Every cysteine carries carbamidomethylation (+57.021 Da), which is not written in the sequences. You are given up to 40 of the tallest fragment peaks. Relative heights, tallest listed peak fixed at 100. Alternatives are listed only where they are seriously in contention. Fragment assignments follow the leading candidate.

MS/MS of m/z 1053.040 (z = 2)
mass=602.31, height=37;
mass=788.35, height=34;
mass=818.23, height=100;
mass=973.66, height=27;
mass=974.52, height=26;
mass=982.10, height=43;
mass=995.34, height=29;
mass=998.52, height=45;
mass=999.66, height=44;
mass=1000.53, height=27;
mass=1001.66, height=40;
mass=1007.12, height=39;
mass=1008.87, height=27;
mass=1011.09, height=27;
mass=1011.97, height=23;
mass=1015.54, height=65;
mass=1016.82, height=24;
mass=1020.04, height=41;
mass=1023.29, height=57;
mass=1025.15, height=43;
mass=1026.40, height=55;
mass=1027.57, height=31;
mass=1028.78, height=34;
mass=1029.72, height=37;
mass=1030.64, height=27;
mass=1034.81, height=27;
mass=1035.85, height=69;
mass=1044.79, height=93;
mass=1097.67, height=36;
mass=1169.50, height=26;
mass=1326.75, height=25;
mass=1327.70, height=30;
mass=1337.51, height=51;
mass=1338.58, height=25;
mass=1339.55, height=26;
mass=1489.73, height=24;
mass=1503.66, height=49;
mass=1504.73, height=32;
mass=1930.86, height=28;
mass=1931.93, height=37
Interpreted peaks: 602.31 -> y6, 788.35 -> y8, 1015.54 -> y10, 818.23 -> y16++, 982.10 -> y19++, 1503.66 -> b15, 1930.86 -> b20, 1326.75 -> y14-NH3, 1489.73 -> y15-NH3, 1504.73 -> b15 iso1, 1931.93 -> b20 iso1
ID: AAAQEQYSAAVARGESAGLVR (prob. 0.90)
PTMs: none; Monoisotopic mass: 2104.0661 Da; Bonds covered: 6 of 20; Species: Bos taurus; Residues whose order the peaks leave open: A3-E5, Q6-V11, A12-R13, G14-E15, S16-V20

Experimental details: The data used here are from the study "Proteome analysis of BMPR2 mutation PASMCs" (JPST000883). The sample analysed here came from Mus musculus. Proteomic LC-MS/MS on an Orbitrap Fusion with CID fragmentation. The sample: material: pulmonary artery smooth muscle cells; genotype: BMPR2 mutant, PERK conditional knockout; treatment: hypoxia. Digestion of the proteins employed trypsin. Instrument: Orbitrap Fusion ETD. Fragments were measured at unit resolution, so match them within 0.5 m/z.